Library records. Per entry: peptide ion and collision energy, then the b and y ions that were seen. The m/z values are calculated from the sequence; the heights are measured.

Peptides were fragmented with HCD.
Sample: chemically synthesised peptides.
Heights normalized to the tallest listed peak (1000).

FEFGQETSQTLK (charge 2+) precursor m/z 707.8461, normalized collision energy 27
147.113 | 90 "y1+"; 260.197 | 60 "y2+"; 277.118 | 1000 "b2+"; 361.245 | 110 "y3+";
424.187 | 100 "b3+"; 467.746 | 60 "y8++"; 481.208 | 30 "b4+"; 489.303 | 40 "y4+";
496.256 | 20 "y9++"; 569.791 | 360 "y10++"; 576.335 | 140 "y5+"; 609.267 | 30 "b5+";
634.312 | 20 "y11++"; 677.383 | 250 "y6+"; 738.309 | 20 "b6+"; 806.425 | 290 "y7+";
934.484 | 100 "y8+"; 991.505 | 410 "y9+"; 1138.574 | 450 "y10+"; 1267.616 | 20 "y11+"

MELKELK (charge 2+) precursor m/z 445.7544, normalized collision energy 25
147.113 | 684 "y1+"; 260.197 | 263 "y2+"; 261.090 | 526 "b2+"; 380.234 | 158 "y6++";
389.239 | 105 "y3+"; 502.269 | 53 "b4+"; 517.334 | 263 "y4+"; 630.419 | 1000 "y5+";
631.312 | 211 "b5+"; 744.396 | 263 "b6+"; 759.461 | 526 "y6+"

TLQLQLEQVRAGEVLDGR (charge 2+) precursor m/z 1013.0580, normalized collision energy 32
175.119 | 50 "y1+"; 215.139 | 20 "b2+"; 232.140 | 1000 "y2+"; 343.198 | 90 "b3+";
347.167 | 30 "y3+"; 456.282 | 30 "b4+"; 460.251 | 30 "y4+"; 559.320 | 80 "y5+";
584.340 | 20 "b5+"; 600.328 | 60 "y11++"; 697.424 | 20 "b6+"; 721.392 | 10 "y13++";
745.384 | 20 "y7+"; 816.421 | 50 "y8+"; 905.992 | 20 "y16++"; 1209.695 | 20 "b10+";
1466.796 | 30 "b13+"; 1793.976 | 100 "b16+"

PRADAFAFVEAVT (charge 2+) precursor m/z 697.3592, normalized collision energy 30
120.066 | 70 "y1+"; 219.134 | 190 "y2+"; 290.171 | 20 "y3+"; 365.188 | 120 "b7++";
419.214 | 20 "y4+"; 438.722 | 560 "b8++"; 440.225 | 50 "b4+"; 488.256 | 610 "b9++";
511.262 | 50 "b5+"; 552.777 | 1000 "b10++"; 588.296 | 240 "b11++"; 658.331 | 120 "b6+";
729.368 | 530 "b7+"; 876.436 | 940 "b8+"; 975.505 | 310 "b9+"; 1104.547 | 310 "b10+";
1175.584 | 550 "b11+"

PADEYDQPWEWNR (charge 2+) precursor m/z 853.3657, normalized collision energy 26
169.097 | 103 "b2+"; 175.119 | 51 "y1+"; 284.124 | 205 "b3+"; 289.162 | 103 "y2+";
413.167 | 256 "b4+"; 475.241 | 231 "y3+"; 576.230 | 154 "b5+"; 604.284 | 128 "y4+";
691.257 | 308 "b6+"; 790.363 | 51 "y5+"; 819.316 | 256 "b7+"; 887.416 | 1000 "y6+";
1015.474 | 308 "y7+"; 1102.448 | 26 "b9+"; 1130.501 | 282 "y8+"; 1231.490 | 51 "b10+";
1293.565 | 179 "y9+"; 1422.607 | 51 "y10+"; 1537.634 | 103 "y11+"; 1608.671 | 51 "y12+"

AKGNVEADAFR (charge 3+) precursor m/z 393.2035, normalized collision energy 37
175.119 | 760 "y1+"; 200.139 | 160 "b2+"; 257.161 | 20 "b3+"; 300.161 | 50 "b6++";
322.187 | 300 "y2+"; 371.204 | 230 "b4+"; 393.224 | 1000 "y3+"; 470.272 | 220 "b5+";
508.251 | 460 "y4+"; 579.289 | 590 "y5+"; 599.315 | 30 "b6+"; 708.331 | 80 "y6+"

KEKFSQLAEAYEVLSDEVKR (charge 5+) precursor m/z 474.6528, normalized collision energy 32
175.119 | 270 "y1+"; 201.645 | 30 "y3++"; 258.145 | 30 "b2+"; 266.166 | 30 "y4++";
282.828 | 40 "y7+++"; 303.214 | 120 "y2+"; 315.850 | 30 "y8+++"; 323.680 | 120 "y5++";
367.196 | 780 "y6++"; 374.703 | 20 "b6++"; 386.240 | 20 "b3+"; 402.282 | 150 "y3+";
413.219 | 20 "y10+++"; 423.738 | 1000 "y7++"; 431.245 | 60 "b7++"; 466.764 | 140 "b8++";
473.272 | 440 "y8++"; 533.308 | 30 "b4+"; 537.793 | 210 "y9++"; 566.803 | 340 "b10++";
619.325 | 40 "y10++"; 620.340 | 30 "b5+"; 646.352 | 300 "y5+"; 648.335 | 70 "b11++";
712.856 | 40 "b12++"; 733.384 | 920 "y6+"; 748.399 | 50 "b6+"; 846.468 | 280 "y7+";
861.483 | 60 "b7+"; 875.455 | 20 "y15++"; 932.520 | 40 "b8+"; 945.536 | 20 "y8+";
1061.563 | 20 "b9+"; 1132.600 | 50 "b10+"

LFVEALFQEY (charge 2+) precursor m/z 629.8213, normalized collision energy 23
182.081 | 1000 "y1+"; 261.160 | 230 "b2+"; 311.124 | 280 "y2+"; 360.228 | 150 "b3+";
439.182 | 220 "y3+"; 489.271 | 120 "b4+"; 560.308 | 440 "b5+"; 586.251 | 680 "y4+";
673.392 | 940 "b6+"; 699.335 | 120 "y5+"; 770.372 | 110 "y6+"; 820.460 | 240 "b7+";
948.519 | 370 "b8+"; 1077.562 | 450 "b9+"

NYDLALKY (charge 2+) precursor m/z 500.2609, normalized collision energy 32
182.081 | 330 "y1+"; 278.114 | 510 "b2+"; 310.176 | 1000 "y2+"; 393.140 | 350 "b3+";
423.260 | 340 "y3+"; 494.297 | 410 "y4+"; 577.262 | 80 "b5+"; 607.381 | 400 "y5+";
722.408 | 650 "y6+"; 885.472 | 100 "y7+"

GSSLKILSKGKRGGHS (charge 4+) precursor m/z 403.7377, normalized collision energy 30
106.050 | 230 "y1+"; 145.061 | 290 "b2+"; 232.093 | 30 "b3+"; 243.109 | 40 "y2+";
276.160 | 40 "y8+++"; 305.170 | 70 "y9+++"; 321.178 | 10 "y6++"; 342.865 | 80 "y10+++";
345.177 | 70 "b4+"; 349.688 | 290 "y7++"; 357.152 | 30 "y4+"; 380.560 | 60 "y11+++";
413.736 | 390 "y8++"; 423.258 | 530 "y12+++"; 457.252 | 980 "y9++"; 460.953 | 620 "y13+++";
473.272 | 80 "b5+"; 489.963 | 1000 "y14+++"; 502.967 | 150 "b15+++"; 513.253 | 30 "y5+";
513.794 | 690 "y10++"; 518.974 | 150 "y15+++"; 570.336 | 960 "y11++"; 586.356 | 220 "b6+";
634.383 | 480 "y12++"; 641.348 | 30 "y6+"; 698.369 | 210 "y7+"; 786.472 | 20 "b8+";
826.464 | 40 "y8+"; 913.496 | 60 "y9+"; 1026.580 | 40 "y10+"

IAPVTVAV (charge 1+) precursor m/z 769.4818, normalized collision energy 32
118.086 | 30 "y1+"; 185.128 | 190 "b2+"; 189.123 | 430 "y2+"; 282.181 | 730 "b3+";
288.192 | 40 "y3+"; 381.250 | 300 "b4+"; 389.239 | 240 "y4+"; 482.297 | 420 "b5+";
581.366 | 500 "b6+"; 585.361 | 1000 "y6+"; 652.403 | 130 "b7+"; 656.398 | 60 "y7+"